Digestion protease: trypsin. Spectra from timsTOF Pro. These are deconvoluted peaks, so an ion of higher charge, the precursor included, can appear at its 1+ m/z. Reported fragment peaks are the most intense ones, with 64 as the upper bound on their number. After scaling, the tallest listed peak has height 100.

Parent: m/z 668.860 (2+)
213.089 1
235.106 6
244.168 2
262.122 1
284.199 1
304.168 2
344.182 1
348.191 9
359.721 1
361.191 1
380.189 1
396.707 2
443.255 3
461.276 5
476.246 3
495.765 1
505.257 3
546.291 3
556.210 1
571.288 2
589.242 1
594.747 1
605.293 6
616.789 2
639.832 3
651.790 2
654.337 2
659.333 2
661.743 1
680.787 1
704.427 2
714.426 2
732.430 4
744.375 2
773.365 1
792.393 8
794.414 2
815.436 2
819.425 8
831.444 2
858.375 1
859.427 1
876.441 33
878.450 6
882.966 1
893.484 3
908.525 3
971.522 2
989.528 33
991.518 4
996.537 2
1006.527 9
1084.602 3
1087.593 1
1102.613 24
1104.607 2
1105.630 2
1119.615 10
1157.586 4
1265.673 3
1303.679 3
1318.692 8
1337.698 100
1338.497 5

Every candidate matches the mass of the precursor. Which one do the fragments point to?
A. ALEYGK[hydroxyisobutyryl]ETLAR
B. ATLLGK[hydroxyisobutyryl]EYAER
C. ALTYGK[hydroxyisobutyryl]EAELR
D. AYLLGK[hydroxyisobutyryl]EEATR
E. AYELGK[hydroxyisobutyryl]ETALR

Candidate D, AYLLGK[hydroxyisobutyryl]EEATR. How many b and y ions does each candidate match? 2 for A, 1 for B, 2 for C, 12 for D and 3 for E.

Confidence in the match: 90%
Identified fragments: 476.246 [y4+], 605.293 [y5+], 819.425 [y6+], 876.441 [y7+], 989.528 [y8+], 1102.613 [y9+], 1265.673 [y10+], 235.106 [b2+], 348.191 [b3+], 461.276 [b4+], 732.430 [b6+], 495.765 [b8++], 859.427 [y7-NH3+], 971.522 [y8-H2O+], 1084.602 [y9-H2O+], 714.426 [b6-H2O+], 284.199 [internal-LLG]